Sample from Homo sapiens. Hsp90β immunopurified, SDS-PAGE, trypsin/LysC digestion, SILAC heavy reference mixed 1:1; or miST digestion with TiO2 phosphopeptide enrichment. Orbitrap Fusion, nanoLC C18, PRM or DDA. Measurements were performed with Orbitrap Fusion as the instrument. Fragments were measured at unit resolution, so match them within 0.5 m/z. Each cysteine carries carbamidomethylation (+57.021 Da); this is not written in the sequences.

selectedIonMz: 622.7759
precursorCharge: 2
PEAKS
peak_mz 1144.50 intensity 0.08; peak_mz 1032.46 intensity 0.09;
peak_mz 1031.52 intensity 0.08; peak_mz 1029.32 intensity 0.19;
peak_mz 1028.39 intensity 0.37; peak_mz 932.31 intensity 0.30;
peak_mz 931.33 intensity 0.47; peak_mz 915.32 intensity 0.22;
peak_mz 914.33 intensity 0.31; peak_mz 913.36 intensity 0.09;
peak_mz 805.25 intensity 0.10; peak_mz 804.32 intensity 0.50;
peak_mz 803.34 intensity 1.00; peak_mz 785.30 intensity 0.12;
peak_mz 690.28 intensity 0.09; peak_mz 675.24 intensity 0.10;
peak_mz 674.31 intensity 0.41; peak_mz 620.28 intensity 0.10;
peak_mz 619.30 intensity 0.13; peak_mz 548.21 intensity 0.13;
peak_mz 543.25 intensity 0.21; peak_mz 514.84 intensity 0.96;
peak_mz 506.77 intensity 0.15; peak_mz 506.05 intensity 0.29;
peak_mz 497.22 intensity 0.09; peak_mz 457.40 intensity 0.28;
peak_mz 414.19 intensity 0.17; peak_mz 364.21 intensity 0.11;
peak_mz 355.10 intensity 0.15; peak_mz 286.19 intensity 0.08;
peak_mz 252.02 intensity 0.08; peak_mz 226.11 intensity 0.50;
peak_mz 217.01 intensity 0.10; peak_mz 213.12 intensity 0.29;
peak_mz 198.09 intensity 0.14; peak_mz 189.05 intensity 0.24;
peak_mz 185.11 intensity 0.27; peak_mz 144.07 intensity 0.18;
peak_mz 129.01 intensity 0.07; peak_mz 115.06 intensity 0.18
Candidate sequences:
1. DTPQEMEQTR(+10.01), very high, 99%
Mods: a heavy SILAC label on R10 | Chemical formula: C42[13C]6H79N11[15N]4O21S | Theoretical neutral mass: 1243.5378 Da | Bonds covered: 8 of 9 | Precursor neutral mass: 1243.537 Da | Order taken from the database: D1-T2
Interpreted peaks: y6 at 803.34, y8(2+) at 514.84, y6 13C at 804.32, y7 at 931.33, y5 at 674.31, y8 at 1028.39, y7-NH3 at 914.33, y7 13C at 932.31, y7-H2O(2+) at 457.40, y1 at 185.11, a2 at 189.05, y7-NH3 13C at 915.32, y4 at 543.25, y8 13C at 1029.32, y3 at 414.19, y6-H2O at 785.30, y5 13C at 675.24, b2 at 217.01, y7-H2O at 913.36, y2 at 286.19